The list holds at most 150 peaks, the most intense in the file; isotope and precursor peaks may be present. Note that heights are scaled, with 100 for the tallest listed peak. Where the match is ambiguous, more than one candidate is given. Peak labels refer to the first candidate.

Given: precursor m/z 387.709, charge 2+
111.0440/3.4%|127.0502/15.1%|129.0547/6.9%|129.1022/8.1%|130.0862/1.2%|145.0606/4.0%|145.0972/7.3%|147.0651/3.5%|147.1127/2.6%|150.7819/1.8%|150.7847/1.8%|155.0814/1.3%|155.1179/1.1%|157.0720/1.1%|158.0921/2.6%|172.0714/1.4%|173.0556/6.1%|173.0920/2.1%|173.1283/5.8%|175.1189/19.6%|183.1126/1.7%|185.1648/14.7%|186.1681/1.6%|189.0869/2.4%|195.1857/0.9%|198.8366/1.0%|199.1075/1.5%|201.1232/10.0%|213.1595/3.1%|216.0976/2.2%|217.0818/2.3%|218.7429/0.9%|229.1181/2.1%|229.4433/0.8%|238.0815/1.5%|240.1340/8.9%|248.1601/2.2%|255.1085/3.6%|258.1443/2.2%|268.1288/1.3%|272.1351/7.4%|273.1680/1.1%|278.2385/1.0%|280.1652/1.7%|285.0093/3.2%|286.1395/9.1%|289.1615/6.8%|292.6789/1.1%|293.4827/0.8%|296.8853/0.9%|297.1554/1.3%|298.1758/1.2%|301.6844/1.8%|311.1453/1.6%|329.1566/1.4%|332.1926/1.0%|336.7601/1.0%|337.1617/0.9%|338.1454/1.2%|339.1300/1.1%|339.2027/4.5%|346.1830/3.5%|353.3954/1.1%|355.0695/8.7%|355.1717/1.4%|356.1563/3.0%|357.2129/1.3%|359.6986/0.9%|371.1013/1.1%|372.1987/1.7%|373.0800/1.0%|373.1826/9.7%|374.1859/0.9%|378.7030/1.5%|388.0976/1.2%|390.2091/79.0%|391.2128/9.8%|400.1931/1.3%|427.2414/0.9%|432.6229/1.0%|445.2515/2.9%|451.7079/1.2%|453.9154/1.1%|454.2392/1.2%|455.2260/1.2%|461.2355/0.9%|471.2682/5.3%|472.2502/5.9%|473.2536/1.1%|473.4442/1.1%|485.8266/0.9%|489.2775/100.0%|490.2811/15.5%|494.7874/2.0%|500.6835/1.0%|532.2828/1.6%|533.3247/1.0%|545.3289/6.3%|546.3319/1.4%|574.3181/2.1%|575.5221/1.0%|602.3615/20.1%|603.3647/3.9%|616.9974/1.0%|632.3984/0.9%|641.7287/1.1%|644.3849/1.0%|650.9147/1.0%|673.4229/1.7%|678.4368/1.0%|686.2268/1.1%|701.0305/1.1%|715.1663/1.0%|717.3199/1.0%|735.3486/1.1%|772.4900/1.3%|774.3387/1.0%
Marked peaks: [(175.12, "y1 +R"), (289.16, "y2 +N"), (390.21, "y3 +T"), (489.28, "y4 +V"), (602.36, "y5 +I"), (301.68, "y5++"), (173.06, "b2 +GD"), (286.14, "b3 +I"), (158.09, "y1-NH3"), (272.14, "y2-NH3"), (372.20, "y3-H2O"), (373.18, "y3-NH3"), (471.27, "y4-H2O"), (472.25, "y4-NH3"), (292.68, "y5-H2O++"), (268.13, "b3-H2O"), (145.06, "a2"), (258.14, "a3"), (378.70, "parent-H2O++"), (173.13, "internal-VT-CO"), (183.11, "internal-VT-H2O"), (185.16, "internal-IV-CO"), (201.12, "internal-VT"), (213.16, "internal-IV"), (216.10, "internal-TN"), (229.12, "internal-DI"), (186.17, "internal-IV-CO 13C"), (374.19, "y3-NH3 13C"), (391.21, "y3 13C"), (473.25, "y4-NH3 13C"), (490.28, "y4 13C"), (603.36, "y5 13C")]
Hits:
1. GDIVTNR - 99%
Modified residues: none
Calculated mass: 773.4032 Da
Bonds covered: 5 of 6
Precursor neutral mass: 773.403 Da

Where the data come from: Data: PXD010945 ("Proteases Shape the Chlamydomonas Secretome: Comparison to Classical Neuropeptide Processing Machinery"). Derived from Chlamydomonas reinhardtii. Sample conditions: material: soluble secretome of mating gametes; extract: SDS-PAGE gel slice, tryptic digest. Protease used: trypsin. The mass spectrometer used for acquisition was Orbitrap Fusion.